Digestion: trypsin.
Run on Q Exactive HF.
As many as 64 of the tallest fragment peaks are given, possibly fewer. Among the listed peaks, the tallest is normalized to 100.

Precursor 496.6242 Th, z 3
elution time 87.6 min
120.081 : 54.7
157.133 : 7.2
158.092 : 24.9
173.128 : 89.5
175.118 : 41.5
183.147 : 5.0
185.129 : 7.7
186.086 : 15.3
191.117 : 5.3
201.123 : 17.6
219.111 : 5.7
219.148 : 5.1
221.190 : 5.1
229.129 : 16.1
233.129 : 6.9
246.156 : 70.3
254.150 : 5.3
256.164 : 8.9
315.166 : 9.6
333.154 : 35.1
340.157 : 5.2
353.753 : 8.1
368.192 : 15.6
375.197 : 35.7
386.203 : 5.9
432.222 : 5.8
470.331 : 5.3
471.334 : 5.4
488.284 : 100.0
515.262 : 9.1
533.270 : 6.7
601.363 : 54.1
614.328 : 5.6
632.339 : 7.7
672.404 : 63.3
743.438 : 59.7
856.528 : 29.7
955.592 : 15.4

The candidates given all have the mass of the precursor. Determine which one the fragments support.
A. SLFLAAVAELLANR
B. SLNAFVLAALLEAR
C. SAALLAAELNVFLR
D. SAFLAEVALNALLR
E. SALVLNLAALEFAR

Option B: SLNAFVLAALLEAR. b and y ion matches: 2 for A, 14 for B, 1 for C, 1 for D and 2 for E.

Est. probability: 0.99
What each peak is:
y(4): 488.284
a(2): 173.128
y(2): 246.156
y(6): 672.404
y(7): 743.438
imm(F): 120.081
y(5): 601.363
y(1): 175.118
y(3): 375.197
internal-NAF: 333.154
y(8): 856.528
y(1)-NH3: 158.092
b(2): 201.123
y(2)-NH3: 229.129
b(4)-H2O: 368.192
y(9): 955.592
internal-NA: 186.086
b(3): 315.166
b(5)-H2O: 515.262
internal-LAA: 256.164
b(6): 632.339
internal-LA: 185.129
internal-LA-CO: 157.133
b(5): 533.270
b(4): 386.203
internal-NAFV: 432.222
internal-AF: 219.111
b(6)-H2O: 614.328
internal-AF-CO: 191.117